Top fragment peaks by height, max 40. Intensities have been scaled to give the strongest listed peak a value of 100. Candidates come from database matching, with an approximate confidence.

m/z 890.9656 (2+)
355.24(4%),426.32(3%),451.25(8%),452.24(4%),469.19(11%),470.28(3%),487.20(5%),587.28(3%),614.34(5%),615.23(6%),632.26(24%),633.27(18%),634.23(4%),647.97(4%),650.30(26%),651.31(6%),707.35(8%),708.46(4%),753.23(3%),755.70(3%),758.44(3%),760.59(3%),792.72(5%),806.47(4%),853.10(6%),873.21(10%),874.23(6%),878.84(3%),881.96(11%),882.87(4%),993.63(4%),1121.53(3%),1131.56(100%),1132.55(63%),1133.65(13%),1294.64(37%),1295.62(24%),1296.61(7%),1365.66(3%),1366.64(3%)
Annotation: b5-H2O 469.19 | b5 487.20 | b6-H2O 632.26 | y11++ 647.97 | b6 650.30 | b6 13C 651.31 | y6 707.35 | y6 13C 708.46 | y7 806.47 | precursor-H2O++ 881.96 | y10 1131.56 | y10 13C 1132.55 | y11 1294.64 | y11 13C 1295.62 | y12 1365.66 | y12 13C 1366.64
Peptide matches:
1. SLNTAYPDLVNYIAAR: 90%
Formula: C80H125N21O25 | Theoretical neutral mass: 1779.9155 Da | Precursor mass error: +0.6 ppm | Bonds covered: 5 of 15

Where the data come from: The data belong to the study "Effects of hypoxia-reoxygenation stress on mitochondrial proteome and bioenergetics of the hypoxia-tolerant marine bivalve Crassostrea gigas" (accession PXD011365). Species of origin: Magallana gigas. Sample conditions: material: gill mitochondria; extract: phosphoprotein-enriched mitochondrial proteins. The digest was prepared with trypsin. Low-resolution MS/MS; allow 0.5 m/z on fragment masses.